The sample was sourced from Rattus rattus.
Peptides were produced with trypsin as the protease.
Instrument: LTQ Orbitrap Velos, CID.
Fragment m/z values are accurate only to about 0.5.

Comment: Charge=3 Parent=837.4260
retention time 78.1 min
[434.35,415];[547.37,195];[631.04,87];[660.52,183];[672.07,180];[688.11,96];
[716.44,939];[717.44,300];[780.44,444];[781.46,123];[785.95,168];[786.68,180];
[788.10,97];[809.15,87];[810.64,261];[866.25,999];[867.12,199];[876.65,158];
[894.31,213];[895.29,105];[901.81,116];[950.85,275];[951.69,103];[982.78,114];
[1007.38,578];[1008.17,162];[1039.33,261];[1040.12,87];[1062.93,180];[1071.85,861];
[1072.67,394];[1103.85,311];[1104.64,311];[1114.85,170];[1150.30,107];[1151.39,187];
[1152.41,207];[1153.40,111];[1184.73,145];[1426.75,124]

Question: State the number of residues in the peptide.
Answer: A total of 18 residues.

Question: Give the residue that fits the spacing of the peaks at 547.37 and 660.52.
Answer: Gap 113.15: leucine or isoleucine (L/I), residue mass 113.08.

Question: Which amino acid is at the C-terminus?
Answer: Arginine (R)

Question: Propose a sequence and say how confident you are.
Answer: (itraq8)-EILSEVERNLQDAM(ox)QVC(cam)R
Confidence: near certain

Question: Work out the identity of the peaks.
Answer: 866.25 b12^2, 780.44 y6, 434.35 b1 or y3, 1104.64 b7, 1039.33 y17^2 or b15^2, 547.37 b2, 660.52 b3, 876.65 b5, 781.46 y6 isotope, 901.81 b13^2, 982.78 y16^2, 688.11 b9^2, 631.04 b8^2

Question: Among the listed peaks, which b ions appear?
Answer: b2, b3, b5, b7, b8, b9, b12 and b13.

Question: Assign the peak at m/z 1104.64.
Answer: m/z 1104.64 is identified as b7, representing the first 7 residues (EILSEVE), charge 1+.

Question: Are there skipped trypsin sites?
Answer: Missed cleavage count: 1; located after R8.